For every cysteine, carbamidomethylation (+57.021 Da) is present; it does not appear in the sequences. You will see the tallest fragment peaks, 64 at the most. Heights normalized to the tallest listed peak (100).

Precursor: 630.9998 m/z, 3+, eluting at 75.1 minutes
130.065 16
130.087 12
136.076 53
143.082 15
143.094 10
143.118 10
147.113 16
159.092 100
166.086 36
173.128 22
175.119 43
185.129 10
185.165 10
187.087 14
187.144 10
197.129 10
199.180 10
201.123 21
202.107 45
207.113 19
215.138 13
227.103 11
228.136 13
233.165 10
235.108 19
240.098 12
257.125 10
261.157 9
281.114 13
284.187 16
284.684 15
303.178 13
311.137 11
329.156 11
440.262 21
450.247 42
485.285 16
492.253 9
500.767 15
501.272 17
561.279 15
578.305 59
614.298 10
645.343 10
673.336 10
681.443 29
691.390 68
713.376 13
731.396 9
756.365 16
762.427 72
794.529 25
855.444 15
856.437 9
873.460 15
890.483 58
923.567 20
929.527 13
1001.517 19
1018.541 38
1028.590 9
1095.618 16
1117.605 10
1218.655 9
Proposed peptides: {"AAWSSGITVQQALQFQR": "99%"}
Precursor error: +1.5 ppm
Intensity explained: 55%
Backbone bonds with an ion: 12 of 16
Protein: Uncharacterized protein (Esi_0035_0114, D7FYW2)
Position in protein: 115-131
Protein's organism: Ectocarpus siliculosus
Observed mass: 1889.978 Da
Annotated peaks:
130.065 16 unknown
130.087 12 unknown
136.076 53 unknown
143.082 15 b2
143.094 10 unknown
143.118 10 unknown
147.113 16 unknown
159.092 100 imm(W)
166.086 36 unknown
173.128 22 int. TV-CO
175.119 43 y1
185.129 10 int. AL
185.165 10 unknown
187.087 14 unknown
187.144 10 int. IT-CO
197.129 10 int. IT-H2O
199.180 10 unknown
201.123 21 int. TV
202.107 45 unknown
207.113 19 unknown
215.138 13 int. IT
227.103 11 unknown
228.136 13 int. VQ
233.165 10 unknown
235.108 19 unknown
240.098 12 unknown
257.125 10 int. QQ
261.157 9 unknown
281.114 13 unknown
284.187 16 unknown
284.684 15 unknown
303.178 13 y2
311.137 11 unknown
329.156 11 b3
440.262 21 unknown
450.247 42 y3
485.285 16 unknown
492.253 9 unknown
500.767 15 unknown
501.272 17 unknown
561.279 15 y4-NH3
578.305 59 y4
614.298 10 unknown
645.343 10 unknown
673.336 10 b7
681.443 29 unknown
691.390 68 y5
713.376 13 unknown
731.396 9 unknown
756.365 16 b8-H2O
762.427 72 y6
794.529 25 unknown
855.444 15 b9-H2O
856.437 9 unknown
873.460 15 b9
890.483 58 y7
923.567 20 unknown
929.527 13 unknown
1001.517 19 b10
1018.541 38 y8
1028.590 9 unknown
1095.618 16 unknown
1117.605 10 y9
1218.655 9 y10

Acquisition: Organism of origin: Ectocarpus siliculosus. Sample details: strain: Ec32; material: histones from isolated nuclei; extract: acid-extracted histones, SDS-PAGE gel band, protease digest. Digest: trypsin. Run on Q Exactive HF-X, fragmented with HCD.